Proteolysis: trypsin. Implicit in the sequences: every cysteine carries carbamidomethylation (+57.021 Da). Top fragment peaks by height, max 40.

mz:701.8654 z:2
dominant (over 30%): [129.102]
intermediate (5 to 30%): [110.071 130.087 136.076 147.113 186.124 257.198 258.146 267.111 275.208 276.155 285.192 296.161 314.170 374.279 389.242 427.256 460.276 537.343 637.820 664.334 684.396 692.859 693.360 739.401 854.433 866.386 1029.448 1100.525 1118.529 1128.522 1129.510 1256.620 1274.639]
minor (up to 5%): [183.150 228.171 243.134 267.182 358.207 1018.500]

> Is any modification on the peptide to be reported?
None.

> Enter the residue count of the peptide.
It contains 12 residues.

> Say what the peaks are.
y1+ at 147.113 | y2+ at 275.208 | y3+ at 374.279 | y4+ at 537.343 | y6+ at 739.401 | y7+ at 854.433 | y9+ at 1118.529 | y11+ at 1274.639 | y11++ at 637.820 | b2+ at 186.124 | b3+ at 285.192 | b6+ at 664.334 | b8+ at 866.386 | b9+ at 1029.448 | b10+ at 1128.522 | b11+ at 1256.620 | y1-H2O+ at 129.102 | y1-NH3+ at 130.087 | y9-H2O+ at 1100.525 | b3-H2O+ at 267.182 | a3+ at 257.198 | precursor-H2O++ at 692.859 | precursor-NH3++ at 693.360 | internal-VK at 228.171 | internal-GVT at 258.146 | immonium Y at 136.076

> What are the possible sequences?
KGVTYDSDYVKK
Confidence: 99%

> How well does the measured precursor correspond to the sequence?
Calculated m/z 701.8643 implies an error of +1.6 ppm.

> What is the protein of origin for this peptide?
NADPH-flavin oxidoreductase (frxA, Q8VLM6, Helicobacter pylori), residues 87 to 98; it is shared, with other genes numbering 22.

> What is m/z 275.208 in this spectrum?
The peak at m/z 275.208 is assigned to y2+, which represents the last 2 residues (KK), charge 1+.